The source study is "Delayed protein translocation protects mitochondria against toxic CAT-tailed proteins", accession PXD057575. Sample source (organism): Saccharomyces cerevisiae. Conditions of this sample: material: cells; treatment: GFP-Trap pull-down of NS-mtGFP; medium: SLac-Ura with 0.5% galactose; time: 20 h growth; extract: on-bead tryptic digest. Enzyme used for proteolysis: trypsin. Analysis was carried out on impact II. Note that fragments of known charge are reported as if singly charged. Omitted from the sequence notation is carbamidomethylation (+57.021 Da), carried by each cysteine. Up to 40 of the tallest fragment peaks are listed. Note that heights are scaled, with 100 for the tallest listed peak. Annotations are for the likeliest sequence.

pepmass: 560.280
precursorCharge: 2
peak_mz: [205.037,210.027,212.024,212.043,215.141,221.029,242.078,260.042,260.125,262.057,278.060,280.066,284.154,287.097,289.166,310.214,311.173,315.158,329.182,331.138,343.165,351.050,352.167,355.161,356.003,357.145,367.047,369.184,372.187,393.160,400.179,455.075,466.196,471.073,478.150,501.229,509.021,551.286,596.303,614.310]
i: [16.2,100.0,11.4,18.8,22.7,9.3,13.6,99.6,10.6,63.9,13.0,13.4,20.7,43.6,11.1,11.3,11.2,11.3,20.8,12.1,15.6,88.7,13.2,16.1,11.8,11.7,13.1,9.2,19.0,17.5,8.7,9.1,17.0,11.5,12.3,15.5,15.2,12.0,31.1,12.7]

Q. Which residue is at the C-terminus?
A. Aspartate, D.

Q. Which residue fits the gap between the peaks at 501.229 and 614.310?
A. Gap: 113.081 | Match: leucine or isoleucine (L/I) | Residue mass: 113.084

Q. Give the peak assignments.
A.
393.160: y4
287.097: b3
400.179: b4
501.229: b5
614.310: b6
596.303: b6-H2O
372.187: a4

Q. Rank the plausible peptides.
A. {"GDNITLITSAD": "high, 99%"}

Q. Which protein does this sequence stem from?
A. Small nuclear ribonucleoprotein E (SME1, Q12330), residues 84 to 94.

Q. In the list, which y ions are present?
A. y4.

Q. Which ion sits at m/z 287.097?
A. m/z 287.097 is assigned as b3, that is, the first 3 residues (GDN), charge 1+.